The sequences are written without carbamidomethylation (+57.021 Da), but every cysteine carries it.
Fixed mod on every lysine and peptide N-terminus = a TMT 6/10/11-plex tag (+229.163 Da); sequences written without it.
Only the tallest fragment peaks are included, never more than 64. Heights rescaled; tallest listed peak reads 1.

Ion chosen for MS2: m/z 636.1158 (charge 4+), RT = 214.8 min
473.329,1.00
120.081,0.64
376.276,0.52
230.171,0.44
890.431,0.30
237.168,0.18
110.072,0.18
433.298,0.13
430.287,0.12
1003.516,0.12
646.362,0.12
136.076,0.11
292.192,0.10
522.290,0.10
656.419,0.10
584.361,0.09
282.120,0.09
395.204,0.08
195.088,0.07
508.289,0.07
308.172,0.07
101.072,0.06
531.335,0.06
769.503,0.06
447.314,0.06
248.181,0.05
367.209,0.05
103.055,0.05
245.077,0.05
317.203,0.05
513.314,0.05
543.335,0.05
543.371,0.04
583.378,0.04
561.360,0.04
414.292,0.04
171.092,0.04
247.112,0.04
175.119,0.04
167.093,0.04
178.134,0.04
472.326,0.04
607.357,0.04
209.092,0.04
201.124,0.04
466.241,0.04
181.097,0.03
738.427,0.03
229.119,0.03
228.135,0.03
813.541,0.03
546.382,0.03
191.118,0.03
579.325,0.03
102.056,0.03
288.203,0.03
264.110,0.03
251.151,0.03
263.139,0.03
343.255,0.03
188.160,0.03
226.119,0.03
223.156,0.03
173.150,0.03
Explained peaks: 376.276 (y1+ +K) | 473.329 (y2+ +P) | 237.168 (y2++) | 813.541 (y5+ +LVQ) | 317.203 (b1+ +S) | 430.287 (b2+ +L) | 531.335 (b3+ +T) | 646.362 (b4+ +D) | 890.431 (b6+ +ED) | 1003.516 (b7+ +L) | 583.378 (y3-H2O+) | 584.361 (y3-NH3+) | 167.093 (int GH-CO) | 195.088 (int GH) | 201.124 (int IS) | 223.156 (int HI-CO) | 226.119 (int QP) | 228.135 (int VQ) | 229.119 (int DL) | 245.077 (int DE) | 251.151 (int HI) | 264.110 (int SGH-H2O) | 282.120 (int SGH) | 308.172 (int GHI) | 395.204 (int ISGH) | 101.072 (imm Q) | 102.056 (imm E) | 110.072 (imm H) | 120.081 (imm F) | 230.171 (intact tag)
Putative IDs:
#1 SLTDEDLFAISGHILVQPK [0.99]
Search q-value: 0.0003
Protein's organism: Emiliania huxleyi
Precursor neutral mass: 2540.434 Da

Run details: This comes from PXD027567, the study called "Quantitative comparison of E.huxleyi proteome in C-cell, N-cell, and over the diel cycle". The biological material was derived from Emiliania huxleyi. Cleaved with trypsin. Fragmentation by HCD; spectra measured on Q Exactive HF.